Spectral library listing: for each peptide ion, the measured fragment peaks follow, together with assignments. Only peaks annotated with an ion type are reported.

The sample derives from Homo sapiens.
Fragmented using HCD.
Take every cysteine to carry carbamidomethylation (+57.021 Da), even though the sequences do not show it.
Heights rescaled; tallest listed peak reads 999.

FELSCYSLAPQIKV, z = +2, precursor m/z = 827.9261
101.071 (49) (Imm-Q)
102.055 (54) (Imm-E)
120.081 (732) (Imm-F)
133.043 (77) (Imm-C(cam))
136.076 (145) (Imm-Y)
201.123 (91) (internal LS)
226.118 (459) (internal PQ)
229.154 (56) (y2-NH3)
242.186 (108) (internal IK)
246.181 (256) (y2)
248.070 (110) (internal SC)
249.123 (749) (a2)
277.118 (999) (b2)
297.155 (82) (internal APQ)
339.203 (379) (internal PQI)
359.266 (110) (y3)
390.202 (123) (b3)
410.240 (93) (internal LAPQ)
411.133 (80) (internal SCY)
467.297 (196) (internal PQIK)
584.377 (898) (y5)
655.414 (188) (y6)
855.531 (201) (y8)
1018.592 (159) (y9)
1178.622 (120) (y10)
1265.660 (149) (y11)
How sure: 0.99

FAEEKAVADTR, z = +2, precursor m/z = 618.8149
120.080 (214) (Imm-F)
173.090 (48) (internal AE-CO)
175.118 (53) (y1)
191.116 (217) (a2)
201.086 (45) (internal AE)
219.111 (237) (b2)
259.090 (58) (internal EE)
276.164 (999) (y2)
348.153 (125) (b3)
436.235 (32) (y8-H2O++)
445.237 (34) (y8++)
462.227 (95) (y4)
477.193 (60) (b4)
500.750 (53) (y9-H2O++)
545.275 (66) (y10++)
561.294 (122) (y5)
632.331 (296) (y6)
676.318 (61) (b6)
760.427 (174) (y7)
775.395 (43) (b7)
889.468 (112) (y8)
961.454 (92) (b9)
1018.502 (89) (y9)
How sure: 0.99